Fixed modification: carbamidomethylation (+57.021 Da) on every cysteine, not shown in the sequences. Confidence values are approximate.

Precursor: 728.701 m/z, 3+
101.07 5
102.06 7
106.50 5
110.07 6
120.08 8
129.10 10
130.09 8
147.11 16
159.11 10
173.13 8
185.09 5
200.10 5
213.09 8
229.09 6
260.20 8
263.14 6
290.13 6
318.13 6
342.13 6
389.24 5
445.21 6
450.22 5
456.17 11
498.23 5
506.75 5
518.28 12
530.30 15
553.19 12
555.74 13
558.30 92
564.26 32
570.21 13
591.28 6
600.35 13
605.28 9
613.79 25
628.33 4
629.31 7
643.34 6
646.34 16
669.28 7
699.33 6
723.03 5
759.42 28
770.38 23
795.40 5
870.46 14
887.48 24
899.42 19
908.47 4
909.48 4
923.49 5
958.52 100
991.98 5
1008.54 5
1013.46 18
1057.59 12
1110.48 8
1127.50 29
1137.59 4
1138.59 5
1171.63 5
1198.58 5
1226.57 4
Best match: RNSSLPDENNVAQLQEELK - 99%
Calculated mass: 2183.0818 Da
Intensity explained: 81%
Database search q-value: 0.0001
Ion assignments:
101.07 5 imm(Q)
102.06 7 imm(E)
106.50 5 none
110.07 6 none
120.08 8 none
129.10 10 y1-H2O
130.09 8 y1-NH3
147.11 16 y1
159.11 10 none
173.13 8 none
185.09 5 internal PD-CO
200.10 5 internal AQ
213.09 8 internal PD
229.09 6 internal NN
260.20 8 y2
263.14 6 none
290.13 6 none
318.13 6 none
342.13 6 internal PDE
389.24 5 y3
445.21 6 b4
450.22 5 b8 2+
456.17 11 internal PDEN
498.23 5 b9-H2O 2+
506.75 5 none
518.28 12 y4
530.30 15 a5
553.19 12 none
555.74 13 b10-NH3 2+
558.30 92 b5
564.26 32 b10 2+
570.21 13 internal PDENN
591.28 6 none
600.35 13 none
605.28 9 b11-NH3 2+
613.79 25 b11 2+
628.33 4 y5-H2O
629.31 7 y5-NH3
643.34 6 y11 2+
646.34 16 y5
669.28 7 internal PDENNV
699.33 6 none
723.03 5 prec-NH3 3+
759.42 28 y6
770.38 23 b7
795.40 5 none
870.46 14 none
887.48 24 y7
899.42 19 b8
908.47 4 none
909.48 4 none
923.49 5 none
958.52 100 y8
991.98 5 none
1008.54 5 none
1013.46 18 b9
1057.59 12 y9
1110.48 8 b10-NH3
1127.50 29 b10
1137.59 4 none
1138.59 5 none
1171.63 5 y10
1198.58 5 a11
1226.57 4 b11

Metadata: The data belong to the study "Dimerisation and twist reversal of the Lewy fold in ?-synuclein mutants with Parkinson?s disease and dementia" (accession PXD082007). In terms of species, the sample is from Homo sapiens. The sample: material: brain; extract: sarkosyl-insoluble fraction; method: label-free LC-MS/MS, Q Exactive Plus. Proteins were digested with trypsin. Fragmentation by HCD.